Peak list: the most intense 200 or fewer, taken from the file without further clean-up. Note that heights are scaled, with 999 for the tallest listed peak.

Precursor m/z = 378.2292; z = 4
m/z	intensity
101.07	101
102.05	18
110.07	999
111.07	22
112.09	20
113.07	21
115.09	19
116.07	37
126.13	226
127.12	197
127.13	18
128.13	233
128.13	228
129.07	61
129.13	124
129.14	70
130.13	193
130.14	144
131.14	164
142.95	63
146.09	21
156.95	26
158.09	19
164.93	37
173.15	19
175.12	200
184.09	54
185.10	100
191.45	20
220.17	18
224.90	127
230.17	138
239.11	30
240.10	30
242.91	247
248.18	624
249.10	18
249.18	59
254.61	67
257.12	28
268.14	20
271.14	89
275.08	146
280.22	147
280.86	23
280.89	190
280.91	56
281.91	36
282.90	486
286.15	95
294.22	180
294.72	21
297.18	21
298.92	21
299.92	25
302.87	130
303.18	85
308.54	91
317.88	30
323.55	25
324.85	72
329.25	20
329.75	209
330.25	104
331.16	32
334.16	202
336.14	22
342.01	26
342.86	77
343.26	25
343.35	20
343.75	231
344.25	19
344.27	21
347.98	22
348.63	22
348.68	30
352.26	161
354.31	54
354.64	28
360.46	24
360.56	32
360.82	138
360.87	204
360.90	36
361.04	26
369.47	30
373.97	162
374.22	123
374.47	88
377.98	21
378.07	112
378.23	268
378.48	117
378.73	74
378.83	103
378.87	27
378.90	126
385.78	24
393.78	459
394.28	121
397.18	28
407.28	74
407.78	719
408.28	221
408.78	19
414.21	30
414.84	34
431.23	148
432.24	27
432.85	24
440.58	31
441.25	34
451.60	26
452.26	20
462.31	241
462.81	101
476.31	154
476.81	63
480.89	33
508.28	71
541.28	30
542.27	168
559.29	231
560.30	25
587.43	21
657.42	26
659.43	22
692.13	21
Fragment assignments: 175.12 is y_1; 303.18 is y_2; 431.23 is y_3; 559.29 is y_4; 348.68 is y_5^2+; 587.43 is b_1; 294.22 is b_1^2+; 343.75 is b_2^2+; 407.78 is b_3^2+; 476.31 is b_4^2+; 317.88 is b_4^3+; 360.56 is b_5^3+; 158.09 is y_1-17; 286.15 is y_2-17; 414.21 is y_3-17; 541.28 is y_4-18; 542.27 is y_4-17; 373.97 is prec-17^4+; 378.23 is prec^4+; 101.07 is Imm-Q; 110.07 is Imm-H; 112.09 is Imm-R-17; 230.17 is intact tag; 126.13 is reporter ion; 127.12 is reporter ion; 127.13 is reporter ion; 128.13 is reporter ion; 128.13 is reporter ion; 129.13 is reporter ion; 129.14 is reporter ion; 130.13 is reporter ion; 130.14 is reporter ion; 131.14 is reporter ion; 111.07 is Imm-H M+1; 294.72 is b_1^2+ M+1; 344.25 is b_2^2+ M+1; 360.90 is b_5^3+ M+1; 374.22 is prec-17^4+ M+1; 374.47 is prec-17^4+ M+2; 378.48 is prec^4+ M+1; 378.73 is prec^4+ M+2; 408.28 is b_3^2+ M+1; 408.78 is b_3^2+ M+2; 432.24 is y_3 M+1; 476.81 is b_4^2+ M+1; 560.30 is y_4 M+1
Interpretation: [TMT6plex]-K[TMT6plex]VQHQQQR
Estimated confidence: near certain
Modified residues: a TMT 6/10/11-plex tag on the N-terminus and a TMT 6/10/11-plex tag on K1; Calculated monoisotopic mass: 1508.8941 Da; Precursor error: -4.3 ppm; Bond coverage: 7 of 7; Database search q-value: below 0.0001; Protein match: INO80 complex subunit D (Ino80d, Q66JY2); Measured neutral mass: 1508.888 Da

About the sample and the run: Taxon: Mus musculus. Experimental condition: material: CD4+ T cell blasts; extract: streptavidin affinity purification; mixed: p110δ-AviTag vs control pull-down, unstimulated vs TCR-stimulated. Enzyme used for proteolysis: trypsin. Fragmentation: HCD; instrument: Q Exactive Plus.